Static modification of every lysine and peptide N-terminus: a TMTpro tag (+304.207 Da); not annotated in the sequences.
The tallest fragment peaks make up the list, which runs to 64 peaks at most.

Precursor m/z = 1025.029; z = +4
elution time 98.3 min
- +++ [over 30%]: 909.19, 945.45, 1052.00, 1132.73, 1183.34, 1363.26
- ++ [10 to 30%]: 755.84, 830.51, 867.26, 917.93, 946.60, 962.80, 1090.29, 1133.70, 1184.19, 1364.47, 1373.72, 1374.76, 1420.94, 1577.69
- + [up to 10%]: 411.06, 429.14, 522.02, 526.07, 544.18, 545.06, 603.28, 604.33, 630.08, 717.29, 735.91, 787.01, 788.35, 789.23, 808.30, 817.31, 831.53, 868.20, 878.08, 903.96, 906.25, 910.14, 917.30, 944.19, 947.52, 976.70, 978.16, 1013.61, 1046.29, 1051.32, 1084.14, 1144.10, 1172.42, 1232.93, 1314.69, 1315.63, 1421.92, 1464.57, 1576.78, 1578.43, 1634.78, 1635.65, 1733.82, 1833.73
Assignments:
y18++	962.80
y22++	1132.73
y22+++	755.84
y23++	1183.34
y24++	1232.93
y26+++	909.19
y30++	1576.78
y30+++	1052.00
y31+++	1090.29
b3	603.28
b4	717.29
b5	830.51
b6	945.45
b10	1373.72
b13++	867.26
b14	1833.73
b19++	1144.10
y14-H2O	1577.69
b5 isotope	831.53
b6 isotope	946.60
b10 isotope	1374.76
Sequence: GIQNIDPESDPYVTPGSVLGGTTTSPIVDTDHQLLR (prob. 90%)
Elemental formula: C172[13C]7H287N45[15N]2O62; Monoisotopic mass: 4096.0925 Da; Share of listed intensity explained: 62%; Cleavages seen: 10 of 35; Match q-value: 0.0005; Species: Mus musculus; Neutral mass: 4096.087 Da; Residues whose order the peaks leave open: G1-Q3, P7-D10, P11-Y12, P15-V18, G20-R36

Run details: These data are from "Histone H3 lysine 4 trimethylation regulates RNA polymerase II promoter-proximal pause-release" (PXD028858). The material is from Mus musculus. The sample: strain: E14 embryonic stem cells, DPY30-mAID; material: cells; extract: immunoprecipitate; mixed conditions: vehicle (DMSO) 0 h and auxin 8 h; anti-RNA polymerase II and IgG control pull-downs. Enzymatic digestion was performed using trypsin. These are CID spectra acquired on Orbitrap Fusion Lumos. Expect fragment mass errors of up to 0.5 m/z.